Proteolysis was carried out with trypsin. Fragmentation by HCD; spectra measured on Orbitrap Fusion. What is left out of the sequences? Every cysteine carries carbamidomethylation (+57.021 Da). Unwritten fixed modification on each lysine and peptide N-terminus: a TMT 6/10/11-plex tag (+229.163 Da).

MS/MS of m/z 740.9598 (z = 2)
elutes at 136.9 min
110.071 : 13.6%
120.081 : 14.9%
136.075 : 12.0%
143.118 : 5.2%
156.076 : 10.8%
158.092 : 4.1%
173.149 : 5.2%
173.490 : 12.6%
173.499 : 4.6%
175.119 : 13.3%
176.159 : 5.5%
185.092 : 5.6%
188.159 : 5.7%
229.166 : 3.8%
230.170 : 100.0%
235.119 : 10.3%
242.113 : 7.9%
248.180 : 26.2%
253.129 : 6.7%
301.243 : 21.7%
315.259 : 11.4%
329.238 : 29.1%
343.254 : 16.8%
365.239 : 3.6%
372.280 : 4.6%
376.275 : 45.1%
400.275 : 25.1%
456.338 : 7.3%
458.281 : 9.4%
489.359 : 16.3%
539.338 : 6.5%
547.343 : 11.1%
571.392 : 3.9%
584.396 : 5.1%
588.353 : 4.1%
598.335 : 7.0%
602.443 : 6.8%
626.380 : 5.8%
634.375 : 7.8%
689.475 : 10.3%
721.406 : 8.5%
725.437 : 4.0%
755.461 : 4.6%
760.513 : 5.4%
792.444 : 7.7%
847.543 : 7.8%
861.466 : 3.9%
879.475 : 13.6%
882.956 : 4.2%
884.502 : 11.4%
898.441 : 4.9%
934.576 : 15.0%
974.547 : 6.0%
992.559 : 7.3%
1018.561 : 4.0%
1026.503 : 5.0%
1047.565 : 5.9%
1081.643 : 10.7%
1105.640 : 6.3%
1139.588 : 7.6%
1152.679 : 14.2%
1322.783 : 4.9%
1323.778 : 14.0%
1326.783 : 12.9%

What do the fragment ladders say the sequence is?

The precursor sits at m/z 740.9598 with charge 2+, so the neutral mass is 1479.905 Da.

y series from the C-terminal end, starting value H2O + H+ (19.018):
y1 376.275: +357.257 = K(+229.16)
y2 489.359: +113.084 = L/I
y3 602.443: +113.084 = L/I
y4 689.475: +87.032 = S
y5 760.513: +71.038 = A
y6 847.543: +87.030 = S
y7 934.576: +87.033 = S
y8 1081.643: +147.067 = F
y9 1152.679: +71.036 = A
From the last y ion up to MH+: 328.23 = V with the terminal +229.16

The b ladder begins at 1.007 (a proton) and is read from the N-terminus:
b1 329.238: +328.231 = V with the terminal +229.16
b2 400.275: +71.037 = A
b3 547.343: +147.068 = F
b4 634.375: +87.032 = S
b5 721.406: +87.031 = S
b6 792.444: +71.038 = A
b7 879.475: +87.031 = S
b8 992.559: +113.084 = L/I
b9 1105.640: +113.081 = L/I
Last b ion to whole peptide (MH+, less water): 357.26 = K(+229.16)

We match the spectrum to VAFSSASLLK, calculated mass 1479.907 Da. The steps do not tell L from I, so the letters chosen there are not shown by the ladders.

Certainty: 99%
Ions assigned: 120.081 = immonium F | 230.170 = cleaved tag | 301.243 = a1 | 329.238 = b1 | 372.280 = a2 | 376.275 = y1 | 400.275 = b2 | 489.359 = y2 | 547.343 = b3 | 602.443 = y3 | 634.375 = b4 | 689.475 = y4 | 721.406 = b5 | 760.513 = y5 | 792.444 = b6 | 847.543 = y6 | 861.466 = b7-H2O | 879.475 = b7 | 934.576 = y7 | 974.547 = b8-H2O | 992.559 = b8 | 1081.643 = y8 | 1105.640 = b9 | 1152.679 = y9
Probable second peptide in the scan: LIQGNEYLFR, 2+, precursor 741.42. Ions: 175.119 = y1 | 456.338 = b2 | 584.396 = b3 | 598.335 = y4 | 755.461 = b5 | 884.502 = b6 | 898.441 = y7 | 1026.503 = y8 | 1047.565 = b7 | 1139.588 = y9